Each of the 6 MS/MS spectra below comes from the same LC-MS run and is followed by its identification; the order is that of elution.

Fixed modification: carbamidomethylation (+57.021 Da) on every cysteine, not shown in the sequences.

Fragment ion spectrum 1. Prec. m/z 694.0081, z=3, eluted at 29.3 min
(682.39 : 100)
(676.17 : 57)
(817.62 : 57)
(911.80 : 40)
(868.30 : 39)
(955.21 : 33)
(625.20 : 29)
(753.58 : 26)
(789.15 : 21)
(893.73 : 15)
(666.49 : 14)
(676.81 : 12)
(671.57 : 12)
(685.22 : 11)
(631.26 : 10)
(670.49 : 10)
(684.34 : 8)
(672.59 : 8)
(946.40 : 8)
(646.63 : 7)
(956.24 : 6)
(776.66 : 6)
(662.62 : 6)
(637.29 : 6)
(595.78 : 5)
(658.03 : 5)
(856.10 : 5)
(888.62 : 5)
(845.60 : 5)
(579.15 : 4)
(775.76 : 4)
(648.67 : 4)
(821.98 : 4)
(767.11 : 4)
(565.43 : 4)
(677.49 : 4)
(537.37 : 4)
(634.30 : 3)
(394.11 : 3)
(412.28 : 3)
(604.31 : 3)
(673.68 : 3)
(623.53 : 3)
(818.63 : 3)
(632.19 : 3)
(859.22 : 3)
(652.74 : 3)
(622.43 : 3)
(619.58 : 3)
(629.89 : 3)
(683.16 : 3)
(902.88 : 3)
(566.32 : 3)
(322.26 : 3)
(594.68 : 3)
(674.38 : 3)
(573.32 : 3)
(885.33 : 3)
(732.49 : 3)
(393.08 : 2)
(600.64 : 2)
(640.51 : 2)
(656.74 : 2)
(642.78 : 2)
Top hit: GNSSTGALTCGSVLHTYGVAK [confident, 99%]
Error: -1.5 ppm; Matched intensity: 36%; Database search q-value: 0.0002; Taxon: Trypanosoma brucei; Order not shown by the fragments: G1-N2, L8-V13, L14-T16, Y17-K21
Assigned peaks: [(537.37, "y5"), (888.62, "y8"), (753.58, "y14 2+"), (789.15, "y15 2+"), (817.62, "y16 2+"), (868.30, "y17 2+"), (911.80, "y18 2+"), (955.21, "y19 2+"), (631.26, "y19-H2O 3+"), (670.49, "b8-H2O")]

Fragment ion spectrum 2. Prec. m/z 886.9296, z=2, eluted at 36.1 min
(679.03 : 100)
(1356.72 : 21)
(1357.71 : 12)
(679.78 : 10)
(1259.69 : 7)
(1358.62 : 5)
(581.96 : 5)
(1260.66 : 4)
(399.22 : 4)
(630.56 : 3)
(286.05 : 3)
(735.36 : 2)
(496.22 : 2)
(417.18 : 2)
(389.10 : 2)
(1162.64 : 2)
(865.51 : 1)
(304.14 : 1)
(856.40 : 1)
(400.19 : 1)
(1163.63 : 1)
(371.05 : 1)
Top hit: MATLPPPPEEYGSEVR [probable, 90%]
Error: -0.2 ppm; Matched intensity: 86%; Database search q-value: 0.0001; Taxon: Trypanosoma brucei; Order not shown by the fragments: M1-T3, P7-R16
Assigned peaks: [(1162.64, "y10"), (581.96, "y10 2+"), (1259.69, "y11"), (630.56, "y11 2+"), (1356.72, "y12"), (679.03, "y12 2+"), (735.36, "y13 2+"), (286.05, "b3-H2O"), (399.22, "b4-H2O"), (400.19, "b4-H2O M+1"), (1163.63, "y10 M+1"), (1260.66, "y11 M+1"), (1357.71, "y12 M+1")]

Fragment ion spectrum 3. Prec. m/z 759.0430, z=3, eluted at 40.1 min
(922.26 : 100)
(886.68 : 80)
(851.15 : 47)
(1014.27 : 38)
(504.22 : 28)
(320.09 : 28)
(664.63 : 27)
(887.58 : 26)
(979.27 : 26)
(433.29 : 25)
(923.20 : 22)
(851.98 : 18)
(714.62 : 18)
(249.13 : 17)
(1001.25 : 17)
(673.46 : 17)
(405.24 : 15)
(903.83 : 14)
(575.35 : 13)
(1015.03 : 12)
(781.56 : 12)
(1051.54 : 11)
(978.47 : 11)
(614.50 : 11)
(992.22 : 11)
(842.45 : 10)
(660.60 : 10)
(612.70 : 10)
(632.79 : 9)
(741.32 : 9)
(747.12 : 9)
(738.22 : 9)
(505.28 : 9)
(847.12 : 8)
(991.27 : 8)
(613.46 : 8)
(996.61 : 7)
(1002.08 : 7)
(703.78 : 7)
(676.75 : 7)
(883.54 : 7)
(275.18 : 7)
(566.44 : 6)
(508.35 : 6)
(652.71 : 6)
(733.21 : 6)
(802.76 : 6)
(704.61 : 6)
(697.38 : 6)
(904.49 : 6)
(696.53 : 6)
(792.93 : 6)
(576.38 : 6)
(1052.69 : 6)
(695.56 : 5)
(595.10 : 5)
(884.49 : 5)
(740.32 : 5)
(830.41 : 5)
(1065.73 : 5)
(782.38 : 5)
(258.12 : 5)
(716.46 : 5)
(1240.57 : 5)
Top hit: [-17.0265]-QHALAAWSYGRPAPLPGEDQK [confident, 99%]
Error: -4.8 ppm; Matched intensity: 59%; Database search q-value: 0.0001; Taxon: Trypanosoma brucei; Order not shown by the fragments: Q1-H2, W7-S8, G10-R11, P12-A13, P14-L15, P16-D19, Q20-K21
Assigned peaks: [(275.18, "y2"), (673.46, "y6"), (883.54, "y8"), (1051.54, "y10"), (632.79, "y12 2+"), (714.62, "y13 2+"), (851.15, "y15 2+"), (886.68, "y16 2+"), (922.26, "y17 2+"), (978.47, "y18 2+"), (1014.27, "y19 2+"), (249.13, "b2"), (320.09, "b3"), (433.29, "b4"), (504.22, "b5"), (575.35, "b6"), (612.70, "b11 2+"), (1001.25, "b19 2+"), (258.12, "y2-NH3"), (830.41, "b8-H2O"), (792.93, "b15-H2O 2+"), (992.22, "b19-H2O 2+"), (405.24, "a4"), (505.28, "b5 M+1"), (1052.69, "y10 M+1")]

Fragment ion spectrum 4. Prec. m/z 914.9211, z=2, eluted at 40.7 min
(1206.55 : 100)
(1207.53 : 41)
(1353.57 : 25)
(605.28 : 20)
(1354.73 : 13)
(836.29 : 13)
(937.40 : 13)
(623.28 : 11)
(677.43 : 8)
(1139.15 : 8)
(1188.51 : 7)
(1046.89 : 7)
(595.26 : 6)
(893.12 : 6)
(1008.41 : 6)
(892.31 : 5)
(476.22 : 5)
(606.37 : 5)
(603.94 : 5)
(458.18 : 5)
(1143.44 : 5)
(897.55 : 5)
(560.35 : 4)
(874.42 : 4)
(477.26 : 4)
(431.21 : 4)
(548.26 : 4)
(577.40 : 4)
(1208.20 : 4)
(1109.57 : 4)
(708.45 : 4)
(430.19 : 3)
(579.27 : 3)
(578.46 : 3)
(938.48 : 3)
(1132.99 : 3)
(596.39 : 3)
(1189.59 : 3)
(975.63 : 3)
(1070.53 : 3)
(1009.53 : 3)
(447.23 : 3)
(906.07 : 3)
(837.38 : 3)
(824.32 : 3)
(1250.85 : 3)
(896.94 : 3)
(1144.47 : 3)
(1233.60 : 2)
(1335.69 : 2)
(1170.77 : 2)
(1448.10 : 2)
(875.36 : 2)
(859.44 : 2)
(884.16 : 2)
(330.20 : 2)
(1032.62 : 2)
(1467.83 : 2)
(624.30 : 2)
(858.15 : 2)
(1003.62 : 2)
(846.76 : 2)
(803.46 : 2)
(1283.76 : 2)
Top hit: FAGSLFPTATGAESSDDR [probable, 90%]
Error: +0.1 ppm; Matched intensity: 70%; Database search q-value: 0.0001; Taxon: Trypanosoma brucei; Order not shown by the fragments: F1-L5, G11-E13, S14-R18
Assigned peaks: [(579.27, "y5"), (836.29, "y8"), (937.40, "y9"), (1008.41, "y10"), (1109.57, "y11"), (1206.55, "y12"), (1353.57, "y13"), (476.22, "b5"), (623.28, "b6"), (892.31, "b9"), (1188.51, "y12-H2O"), (458.18, "b5-H2O"), (605.28, "b6-H2O"), (803.46, "b8-H2O"), (874.42, "b9-H2O"), (595.26, "a6"), (606.37, "b6-H2O M+1"), (624.30, "b6 M+1"), (837.38, "y8 M+1"), (875.36, "b9-H2O M+1"), (938.48, "y9 M+1"), (1009.53, "y10 M+1"), (1189.59, "y12-H2O M+1"), (1207.53, "y12 M+1"), (1354.73, "y13 M+1")]

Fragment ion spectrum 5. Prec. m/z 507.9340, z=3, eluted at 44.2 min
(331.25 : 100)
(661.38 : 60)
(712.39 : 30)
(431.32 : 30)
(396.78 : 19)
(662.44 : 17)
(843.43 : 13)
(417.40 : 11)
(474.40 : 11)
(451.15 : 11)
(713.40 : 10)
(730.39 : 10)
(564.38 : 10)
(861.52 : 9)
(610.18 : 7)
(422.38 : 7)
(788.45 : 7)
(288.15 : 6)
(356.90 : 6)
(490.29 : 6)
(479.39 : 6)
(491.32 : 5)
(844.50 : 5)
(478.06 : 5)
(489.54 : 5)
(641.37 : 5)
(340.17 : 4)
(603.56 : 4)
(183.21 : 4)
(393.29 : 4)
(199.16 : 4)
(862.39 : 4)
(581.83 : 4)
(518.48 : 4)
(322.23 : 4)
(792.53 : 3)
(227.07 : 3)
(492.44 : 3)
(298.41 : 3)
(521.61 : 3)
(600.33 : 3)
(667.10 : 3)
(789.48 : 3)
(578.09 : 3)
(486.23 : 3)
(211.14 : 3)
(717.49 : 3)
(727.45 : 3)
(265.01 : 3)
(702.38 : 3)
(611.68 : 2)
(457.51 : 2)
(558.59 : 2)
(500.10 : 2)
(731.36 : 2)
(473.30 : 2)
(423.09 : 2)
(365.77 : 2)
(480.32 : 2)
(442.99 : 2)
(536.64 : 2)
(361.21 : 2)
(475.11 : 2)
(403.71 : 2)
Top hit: EYRPLAMPIEFR [probable, 90%]
Error: -0.5 ppm; Matched intensity: 66%; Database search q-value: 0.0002; Taxon: Trypanosoma brucei; Order not shown by the fragments: E1-A6, F11-R12
Assigned peaks: [(322.23, "y2"), (451.15, "y3"), (564.38, "y4"), (661.38, "y5"), (331.25, "y5 2+"), (792.53, "y6"), (396.78, "y6 2+"), (730.39, "b6"), (861.52, "b7"), (431.32, "b7 2+"), (641.37, "b5-H2O"), (712.39, "b6-H2O"), (843.43, "b7-H2O"), (662.44, "y5 M+1"), (713.40, "b6-H2O M+1"), (731.36, "b6 M+1"), (844.50, "b7-H2O M+1"), (862.39, "b7 M+1")]

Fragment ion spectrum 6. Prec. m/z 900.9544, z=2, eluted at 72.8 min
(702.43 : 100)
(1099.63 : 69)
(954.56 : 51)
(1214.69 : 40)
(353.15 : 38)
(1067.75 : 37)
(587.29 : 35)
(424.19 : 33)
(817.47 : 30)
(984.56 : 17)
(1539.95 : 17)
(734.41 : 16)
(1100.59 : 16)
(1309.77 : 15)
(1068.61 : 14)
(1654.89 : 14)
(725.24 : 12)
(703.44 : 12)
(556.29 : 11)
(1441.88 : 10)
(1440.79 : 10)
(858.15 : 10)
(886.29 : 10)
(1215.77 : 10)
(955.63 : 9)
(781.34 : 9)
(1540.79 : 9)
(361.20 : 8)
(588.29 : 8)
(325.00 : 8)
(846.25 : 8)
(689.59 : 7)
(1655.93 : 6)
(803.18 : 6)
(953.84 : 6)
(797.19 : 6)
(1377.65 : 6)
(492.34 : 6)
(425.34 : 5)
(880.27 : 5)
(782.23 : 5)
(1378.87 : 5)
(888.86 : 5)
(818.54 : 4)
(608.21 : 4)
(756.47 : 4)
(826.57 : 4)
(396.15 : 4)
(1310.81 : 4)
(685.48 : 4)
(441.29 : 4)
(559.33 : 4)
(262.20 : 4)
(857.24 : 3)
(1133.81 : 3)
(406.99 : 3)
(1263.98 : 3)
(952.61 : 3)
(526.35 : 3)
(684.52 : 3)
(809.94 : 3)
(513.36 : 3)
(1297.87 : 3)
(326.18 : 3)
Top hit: [-17.0265]-QQLAYFLHDPLMVDK [confident, 99%]
Error: +1.4 ppm; Matched intensity: 83%; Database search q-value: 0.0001; Taxon: Trypanosoma brucei; Order not shown by the fragments: Q1-Q2, P10-L11
Assigned peaks: [(262.20, "y2"), (361.20, "y3"), (492.34, "y4"), (702.43, "y6"), (817.47, "y7"), (954.56, "y8"), (1067.75, "y9"), (1214.69, "y10"), (1377.65, "y11"), (689.59, "y11 2+"), (725.24, "y12 2+"), (781.34, "y13 2+"), (353.15, "b3"), (424.19, "b4"), (587.29, "b5"), (734.41, "b6"), (984.56, "b8"), (1099.63, "b9"), (1309.77, "b11"), (1440.79, "b12"), (1539.95, "b13"), (1654.89, "b14"), (684.52, "y6-H2O"), (685.48, "y6-NH3"), (559.33, "a5"), (425.34, "b4 M+1"), (703.44, "y6 M+1"), (818.54, "y7 M+1"), (955.63, "y8 M+1"), (1068.61, "y9 M+1"), (1100.59, "b9 M+1"), (1215.77, "y10 M+1"), (1310.81, "b11 M+1"), (1441.88, "b12 M+1"), (1540.79, "b13 M+1"), (1655.93, "b14 M+1")]

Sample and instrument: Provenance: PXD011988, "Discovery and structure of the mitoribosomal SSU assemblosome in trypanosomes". Sample organism: Trypanosoma brucei brucei TREU927. Affinity-purified small subunit assembly intermediate of the Trypanosoma brucei mitochondrial ribosome was analysed by LC-MS/MS to inventory mitoribosomal proteins and maturation factors. The inventory supported a cryo-EM structure. No comparison groups are designed. Recorded for this sample: strain: TREU927; material: affinity-purified mitoribosomal small subunit assembly intermediate. Enzyme used for proteolysis: trypsin. The data come from LTQ Orbitrap Elite. The fragment scans are low resolution (about ±0.5 m/z).